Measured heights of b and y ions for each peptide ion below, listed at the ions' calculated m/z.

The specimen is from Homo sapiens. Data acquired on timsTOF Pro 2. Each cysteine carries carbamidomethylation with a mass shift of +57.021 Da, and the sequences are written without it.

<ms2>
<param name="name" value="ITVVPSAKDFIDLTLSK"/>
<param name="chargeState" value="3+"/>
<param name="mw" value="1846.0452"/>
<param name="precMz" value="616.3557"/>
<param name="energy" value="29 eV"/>
<mz>215.14 314.21 347.23 448.28 561.36 590.33 625.85 669.37 676.39 717.90 767.43 789.47 816.96 867.49 911.52 936.54 1051.57 1058.59 1179.66 1250.70 1286.70 1337.73 1434.78</mz>
<intensity>91 74 27 56 81 70 26 62 61 57 65 12 47 100 38 11 24 57 12 43 24 40 12</intensity>
<ann>"b2" "b3" "y3" "y4" "y5" "y10(2+)" "y11(2+)" "y12(2+)" "y6" "y13(2+)" "y14(2+)" "y7" "y15(2+)" "y16(2+)" "b9" "y8" "y9" "b10" "y10" "y11" "b12" "y12" "y13"</ann>
</ms2>

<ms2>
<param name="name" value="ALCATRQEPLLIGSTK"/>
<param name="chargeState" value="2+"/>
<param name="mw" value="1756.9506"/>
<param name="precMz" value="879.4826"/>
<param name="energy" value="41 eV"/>
<mz>335.19 392.21 517.24 618.38 930.45 1140.58 1241.72 1253.67 1366.75</mz>
<intensity>38 100 32 65 73 25 55 27 25</intensity>
<ann>"y3" "y4" "b5" "y6" "b8" "b10" "y11" "b11" "b12"</ann>
</ms2>

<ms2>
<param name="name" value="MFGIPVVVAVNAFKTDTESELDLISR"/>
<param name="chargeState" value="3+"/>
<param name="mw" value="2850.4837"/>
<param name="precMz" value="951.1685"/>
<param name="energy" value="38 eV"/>
<mz>262.15 279.12 336.14 375.24 449.22 488.32 603.35 716.43 753.89 932.50 969.49 1005.01 1054.55 1104.08 1153.62 1202.14 1287.19 1506.76</mz>
<intensity>25 82 77 10 100 26 23 24 42 9 28 25 9 13 9 99 22 11</intensity>
<ann>"y2" "b2" "b3" "y3" "b4" "y4" "y5" "y6" "y13(2+)" "y8" "y17(2+)" "y18(2+)" "y19(2+)" "y20(2+)" "y21(2+)" "y22(2+)" "y24(2+)" "y13"</ann>
</ms2>

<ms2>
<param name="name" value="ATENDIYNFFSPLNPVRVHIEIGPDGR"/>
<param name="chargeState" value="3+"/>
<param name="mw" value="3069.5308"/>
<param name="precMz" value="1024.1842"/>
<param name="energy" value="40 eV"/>
<mz>416.18 497.26 501.24 531.20 644.29 722.90 856.45 884.99 928.51 993.51 1002.04 1068.46 1092.58 1132.60 1164.59 1214.13 1215.53 1270.67 1328.19</mz>
<intensity>35 28 60 34 27 26 13 52 15 73 55 15 13 28 61 61 26 48 100</intensity>
<ann>"b4" "y9(2+)" "y5" "b5" "b6" "y13(2+)" "y8" "y16(2+)" "y17(2+)" "y9" "y18(2+)" "b9" "y10" "y20(2+)" "b20(2+)" "y21(2+)" "b10" "y22(2+)" "y23(2+)"</ann>
</ms2>

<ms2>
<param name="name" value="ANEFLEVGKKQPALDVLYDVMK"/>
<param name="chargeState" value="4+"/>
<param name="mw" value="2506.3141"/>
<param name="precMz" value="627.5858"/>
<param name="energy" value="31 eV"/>
<mz>278.15 377.22 492.25 548.29 558.81 632.34 655.31 768.40 803.39 824.46 867.46 967.03 982.49 1023.57 1116.60</mz>
<intensity>94 61 51 76 65 32 44 63 31 52 20 76 61 100 73</intensity>
<ann>"y2" "y3" "y4" "y9(2+)" "b10(2+)" "y11(2+)" "y5" "y6" "b7" "y14(2+)" "y7" "y17(2+)" "y8" "y18(2+)" "b10"</ann>
</ms2>

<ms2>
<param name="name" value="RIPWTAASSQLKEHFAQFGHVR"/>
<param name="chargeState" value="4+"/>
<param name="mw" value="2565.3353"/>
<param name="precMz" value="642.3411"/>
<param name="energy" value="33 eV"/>
<mz>442.24 468.27 549.78 549.79 553.32 615.34 654.37 670.38 678.35 725.41 734.89 743.39 796.45 803.43 814.43 842.44 921.47 956.99 970.51 1098.56 1098.57 1211.65 1227.60 1355.70</mz>
<intensity>13 41 33 72 36 13 32 61 48 29 36 71 29 33 27 100 27 43 28 37 45 13 84 15</intensity>
<ann>"b8(2+)" "y4" "y9(2+)" "b10(2+)" "b4" "y5" "b5" "b12(2+)" "y11(2+)" "b6" "y12(2+)" "y6" "b7" "b14(2+)" "y7" "y14(2+)" "y16(2+)" "y17(2+)" "b9" "y9" "b10" "b11" "y10" "y11"</ann>
</ms2>

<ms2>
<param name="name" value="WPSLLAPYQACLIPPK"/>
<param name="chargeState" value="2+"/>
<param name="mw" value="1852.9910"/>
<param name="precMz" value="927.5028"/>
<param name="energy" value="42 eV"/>
<mz>284.14 341.22 371.17 597.34 1186.63 1400.70</mz>
<intensity>48 100 88 69 46 40</intensity>
<ann>"b2" "y3" "b3" "b5" "y10" "b12"</ann>
</ms2>

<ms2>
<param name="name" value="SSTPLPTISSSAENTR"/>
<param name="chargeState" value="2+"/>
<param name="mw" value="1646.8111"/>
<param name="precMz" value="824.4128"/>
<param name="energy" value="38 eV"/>
<mz>276.12 373.17 486.26 519.25 590.29 677.32 764.35 797.44 851.39 964.47 1065.52 1162.57 1258.62 1275.65 1372.71</mz>
<intensity>33 18 82 20 19 29 11 36 19 24 25 100 10 20 41</intensity>
<ann>"b3" "b4" "b5" "y4" "y5" "y6" "y7" "b8" "y8" "y9" "y10" "y11" "b13" "y12" "y13"</ann>
</ms2>

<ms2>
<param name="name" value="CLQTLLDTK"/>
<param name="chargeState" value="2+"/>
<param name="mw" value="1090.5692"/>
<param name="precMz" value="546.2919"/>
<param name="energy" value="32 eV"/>
<mz>274.12 476.27 589.36 690.40 818.46 844.42</mz>
<intensity>20 45 70 55 100 68</intensity>
<ann>"b2" "y4" "y5" "y6" "y7" "b7"</ann>
</ms2>